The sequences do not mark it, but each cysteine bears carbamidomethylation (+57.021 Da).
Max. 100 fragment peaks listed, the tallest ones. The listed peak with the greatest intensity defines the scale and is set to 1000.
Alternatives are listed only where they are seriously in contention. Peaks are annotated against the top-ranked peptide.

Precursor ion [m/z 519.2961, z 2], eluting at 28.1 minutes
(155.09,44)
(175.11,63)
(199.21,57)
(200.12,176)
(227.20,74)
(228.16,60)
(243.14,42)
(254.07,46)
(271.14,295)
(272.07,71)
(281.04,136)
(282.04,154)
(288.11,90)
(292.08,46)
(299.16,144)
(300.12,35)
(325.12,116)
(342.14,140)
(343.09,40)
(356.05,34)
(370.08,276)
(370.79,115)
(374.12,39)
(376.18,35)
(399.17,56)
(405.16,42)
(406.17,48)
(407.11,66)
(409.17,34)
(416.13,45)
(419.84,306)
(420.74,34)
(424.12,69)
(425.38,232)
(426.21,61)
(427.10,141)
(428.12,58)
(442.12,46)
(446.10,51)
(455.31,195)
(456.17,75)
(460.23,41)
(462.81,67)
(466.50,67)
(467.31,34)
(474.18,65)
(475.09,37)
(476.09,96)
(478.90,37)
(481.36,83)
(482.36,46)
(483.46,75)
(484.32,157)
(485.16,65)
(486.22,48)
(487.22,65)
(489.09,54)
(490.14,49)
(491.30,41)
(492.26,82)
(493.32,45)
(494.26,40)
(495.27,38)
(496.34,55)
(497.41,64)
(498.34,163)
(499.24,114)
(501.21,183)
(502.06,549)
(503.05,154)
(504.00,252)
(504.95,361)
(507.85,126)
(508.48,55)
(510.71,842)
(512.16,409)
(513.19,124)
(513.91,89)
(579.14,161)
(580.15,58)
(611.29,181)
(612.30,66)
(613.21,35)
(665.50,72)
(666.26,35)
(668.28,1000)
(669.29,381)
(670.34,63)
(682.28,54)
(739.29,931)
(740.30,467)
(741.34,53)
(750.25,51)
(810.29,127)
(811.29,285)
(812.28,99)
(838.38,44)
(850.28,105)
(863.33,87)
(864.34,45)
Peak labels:
175.11 → y1 +R
288.11 → y2 +L
512.16 → y4 +SH
611.29 → y5 +V
668.28 → y6 +G
739.29 → y7 +A
838.38 → y8 +V
419.84 → y8 2+
455.31 → y9 2+ +A
200.12 → b3 +AGA
299.16 → b4 +V
370.08 → b5 +A
427.10 → b6 +G
750.25 → b9 +VSH
863.33 → b10 +L
407.11 → y3-H2O
281.04 → b4-H2O
409.17 → b6-H2O
342.14 → a5
271.14 → a4 or y2-NH3
513.19 → y4 isotope
612.30 → y5 isotope
669.29 → y6 isotope
740.30 → y7 isotope
864.34 → b10 isotope
Likeliest peptide: AGAVAGVSHLR 0.99
Modifications: none
Chemical formula: C44H76N16O13
Precursor mass error: -0.1 ppm
Share of listed intensity explained: 44%
Protein's organism: Escherichia coli

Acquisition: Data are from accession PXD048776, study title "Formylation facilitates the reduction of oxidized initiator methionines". The sample was obtained from Escherichia coli. The protease used was trypsin. The spectra were recorded with CID fragmentation. Low-resolution MS/MS; allow 0.5 m/z on fragment masses.